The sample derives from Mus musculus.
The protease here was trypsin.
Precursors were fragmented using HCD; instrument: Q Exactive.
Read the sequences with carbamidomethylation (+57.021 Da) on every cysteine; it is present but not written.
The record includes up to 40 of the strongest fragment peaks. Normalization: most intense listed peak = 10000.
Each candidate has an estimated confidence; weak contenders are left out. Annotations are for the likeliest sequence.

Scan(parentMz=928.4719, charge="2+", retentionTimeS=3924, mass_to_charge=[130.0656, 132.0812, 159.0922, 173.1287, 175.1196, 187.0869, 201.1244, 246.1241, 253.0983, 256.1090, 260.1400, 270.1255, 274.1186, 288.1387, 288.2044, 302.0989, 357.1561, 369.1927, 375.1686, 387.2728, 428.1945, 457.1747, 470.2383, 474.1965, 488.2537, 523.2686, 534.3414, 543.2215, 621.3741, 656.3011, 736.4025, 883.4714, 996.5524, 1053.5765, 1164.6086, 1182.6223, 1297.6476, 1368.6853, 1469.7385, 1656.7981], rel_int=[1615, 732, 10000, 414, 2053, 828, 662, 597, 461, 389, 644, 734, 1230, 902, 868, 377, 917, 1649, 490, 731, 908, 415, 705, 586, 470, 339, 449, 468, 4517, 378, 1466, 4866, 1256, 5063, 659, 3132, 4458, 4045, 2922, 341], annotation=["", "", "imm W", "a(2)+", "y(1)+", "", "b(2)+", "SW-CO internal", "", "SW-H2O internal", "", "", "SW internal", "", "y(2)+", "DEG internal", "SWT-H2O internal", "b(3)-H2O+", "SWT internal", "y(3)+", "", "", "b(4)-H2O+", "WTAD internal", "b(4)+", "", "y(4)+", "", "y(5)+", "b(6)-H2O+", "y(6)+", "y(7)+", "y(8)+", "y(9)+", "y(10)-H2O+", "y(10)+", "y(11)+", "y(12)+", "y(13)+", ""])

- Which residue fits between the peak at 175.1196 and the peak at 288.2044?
  A difference of 113.0848 is observed; it matches leucine or isoleucine (L/I), residue mass 113.0841.

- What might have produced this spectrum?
  1. LSWTADEGIFDSFVIR (confidence 99%)

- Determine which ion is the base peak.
  The signal at m/z 159.0922 is annotated imm W: the immonium ion of tryptophan.

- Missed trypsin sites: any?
  None present.

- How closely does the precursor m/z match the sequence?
  The theoretical m/z is 928.4649, which gives an error of +7.6 ppm.

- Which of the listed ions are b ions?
  b2 and b4.